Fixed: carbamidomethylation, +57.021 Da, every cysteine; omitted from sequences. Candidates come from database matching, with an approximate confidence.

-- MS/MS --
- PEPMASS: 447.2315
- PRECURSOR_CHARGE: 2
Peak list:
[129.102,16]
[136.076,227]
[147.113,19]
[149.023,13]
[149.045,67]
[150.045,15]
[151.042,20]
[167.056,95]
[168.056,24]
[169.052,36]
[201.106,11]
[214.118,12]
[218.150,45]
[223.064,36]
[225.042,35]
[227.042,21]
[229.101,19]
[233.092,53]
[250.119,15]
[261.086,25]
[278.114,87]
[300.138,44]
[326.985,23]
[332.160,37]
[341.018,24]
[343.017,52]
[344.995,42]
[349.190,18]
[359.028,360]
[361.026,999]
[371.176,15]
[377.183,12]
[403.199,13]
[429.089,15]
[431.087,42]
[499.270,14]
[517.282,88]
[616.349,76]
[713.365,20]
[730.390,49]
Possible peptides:
1. YNVAPMAK - 0.99
Theoretical neutral mass: 892.4477 Da; Backbone bonds with an ion: 6 of 7; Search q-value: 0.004; Protein's organism: Trichoplusia ni; Residues the ladder does not order: A4-P5
What each peak is: 129.102 (y1-18), 136.076 (imm. Y), 147.113 (y1), 218.150 (y2), 250.119 (a2), 261.086 (b2-17), 278.114 (b2), 300.138 (int. APM), 332.160 (y3-17), 349.190 (y3), 371.176 (int. APMA), 377.183 (b3), 517.282 (y5), 616.349 (y6), 713.365 (y7-17), 730.390 (y7)

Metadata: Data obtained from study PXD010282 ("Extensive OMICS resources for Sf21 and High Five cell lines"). Organisms in this study: Spodoptera frugiperda and Trichoplusia ni. Conditions of this sample: strain: High Five; material: cells; extract: tryptic peptides, high pH reversed-phase prefractionated; method: MaxQuant Andromeda peak list, HCD FTMS. Proteolysis: trypsin. The software merged each recognised isotope cluster into one peak at charge 1.